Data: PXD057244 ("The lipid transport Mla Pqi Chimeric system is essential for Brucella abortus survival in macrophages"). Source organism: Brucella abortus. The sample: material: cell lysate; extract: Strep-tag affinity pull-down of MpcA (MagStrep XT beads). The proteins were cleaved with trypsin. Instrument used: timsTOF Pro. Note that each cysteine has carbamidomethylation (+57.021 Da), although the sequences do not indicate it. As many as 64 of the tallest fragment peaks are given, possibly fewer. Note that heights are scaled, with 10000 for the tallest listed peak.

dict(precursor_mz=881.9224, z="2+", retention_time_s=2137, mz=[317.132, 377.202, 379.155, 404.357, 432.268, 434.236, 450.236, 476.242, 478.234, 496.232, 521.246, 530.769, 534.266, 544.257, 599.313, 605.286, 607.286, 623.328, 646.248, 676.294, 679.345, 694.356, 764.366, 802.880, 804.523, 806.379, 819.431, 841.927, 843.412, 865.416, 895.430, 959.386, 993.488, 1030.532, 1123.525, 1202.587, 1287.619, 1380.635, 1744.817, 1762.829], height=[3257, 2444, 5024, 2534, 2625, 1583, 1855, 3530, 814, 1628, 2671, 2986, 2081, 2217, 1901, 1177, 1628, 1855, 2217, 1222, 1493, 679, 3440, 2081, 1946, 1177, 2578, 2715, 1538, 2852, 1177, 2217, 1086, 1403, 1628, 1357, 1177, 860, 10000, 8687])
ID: GTYGVTDSVIM[+15.9949]FQNSK
Probability correct: 90%
PTMs: oxidation on M11; Elemental formula: C76H119N19O27S; Theoretical neutral mass: 1761.8244 Da; Error: +3.3 ppm; Intensity explained: 29%; Organism: Brucella abortus; Measured neutral mass: 1761.830 Da
Peak assignments: 476.242 -> y4; 802.880 -> y14(2+); 379.155 -> b4; 478.234 -> b5; 993.488 -> b10; 819.431 -> y7-CH4SO; 865.416 -> y7-H2O; 676.294 -> b7-H2O; 1762.829 -> parent